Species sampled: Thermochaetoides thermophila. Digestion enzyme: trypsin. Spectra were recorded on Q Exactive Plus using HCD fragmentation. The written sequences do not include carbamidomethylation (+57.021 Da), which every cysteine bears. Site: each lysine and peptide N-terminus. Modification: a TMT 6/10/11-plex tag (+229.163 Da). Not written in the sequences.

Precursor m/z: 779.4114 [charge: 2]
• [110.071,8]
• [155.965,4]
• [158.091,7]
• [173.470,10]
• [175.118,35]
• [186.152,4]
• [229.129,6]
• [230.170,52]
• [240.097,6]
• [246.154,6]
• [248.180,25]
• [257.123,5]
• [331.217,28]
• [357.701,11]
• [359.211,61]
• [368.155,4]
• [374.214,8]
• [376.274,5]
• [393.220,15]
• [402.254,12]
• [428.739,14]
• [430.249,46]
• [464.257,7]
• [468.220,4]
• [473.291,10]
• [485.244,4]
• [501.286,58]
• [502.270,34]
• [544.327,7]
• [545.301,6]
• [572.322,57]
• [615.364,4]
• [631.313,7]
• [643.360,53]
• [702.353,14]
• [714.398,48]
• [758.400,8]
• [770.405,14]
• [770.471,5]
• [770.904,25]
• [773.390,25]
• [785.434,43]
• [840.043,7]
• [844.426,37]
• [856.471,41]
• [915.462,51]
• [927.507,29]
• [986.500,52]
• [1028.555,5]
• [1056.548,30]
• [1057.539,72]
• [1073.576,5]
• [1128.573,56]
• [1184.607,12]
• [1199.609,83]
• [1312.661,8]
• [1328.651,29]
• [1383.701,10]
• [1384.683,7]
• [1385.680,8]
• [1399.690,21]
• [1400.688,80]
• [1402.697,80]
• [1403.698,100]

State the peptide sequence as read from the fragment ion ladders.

The precursor's neutral mass is 1556.808 Da, given m/z 779.4114 and charge 2+.

The y ladder begins at 19.018 (water plus a proton) and is read from the C-terminus:
y1 175.118: +156.100 = R
y2 246.154: +71.036 = A
y3 374.214: +128.060 = Q
y4 502.270: +128.056 = Q
y5 631.313: +129.043 = E
y6 702.353: +71.040 = A
y7 773.390: +71.037 = A
y8 844.426: +71.036 = A
y9 915.462: +71.036 = A
y10 986.500: +71.038 = A
y11 1057.539: +71.039 = A
y12 1128.573: +71.034 = A
y13 1199.609: +71.036 = A
The gap from the last y ion to the whole peptide (MH+) is 358.21, which corresponds to E with the terminal +229.16

From a start of one proton (1.007), the b ions read from the N-terminal end:
b1 359.211: +358.204 = E with the terminal +229.16
b2 430.249: +71.038 = A
b3 501.286: +71.037 = A
b4 572.322: +71.036 = A
b5 643.360: +71.038 = A
b6 714.398: +71.038 = A
b7 785.434: +71.036 = A
b8 856.471: +71.037 = A
b9 927.507: +71.036 = A
b10 1056.548: +129.041 = E
b11 1184.607: +128.059 = Q
b12 1312.661: +128.054 = Q
b13 1383.701: +71.040 = A
Delta (MH+ - H2O - last b): 156.10 = R

Sequence matched: EAAAAAAAAEQQAR (theoretical mass 1556.811 Da).

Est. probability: 99%
Identified fragments: 175.118 is y1 | 246.154 is y2 | 374.214 is y3 | 502.270 is y4 | 631.313 is y5 | 702.353 is y6 | 773.390 is y7 | 844.426 is y8 | 915.462 is y9 | 986.500 is y10 | 1057.539 is y11 | 1128.573 is y12 | 1199.609 is y13 | 359.211 is b1 | 430.249 is b2 | 501.286 is b3 | 572.322 is b4 | 643.360 is b5 | 714.398 is b6 | 785.434 is b7 | 856.471 is b8 | 927.507 is b9 | 1056.548 is b10 | 1184.607 is b11 | 1312.661 is b12 | 1383.701 is b13 | 158.091 is y1-17 | 229.129 is y2-17 | 485.244 is y4-17 | 331.217 is a1 | 402.254 is a2 | 473.291 is a3 | 544.327 is a4 | 615.364 is a5 | 1028.555 is a10 | 770.405 is precursor-18^2 | 770.904 is precursor-17^2 | 257.123 is internal-QQ | 230.170 is intact tag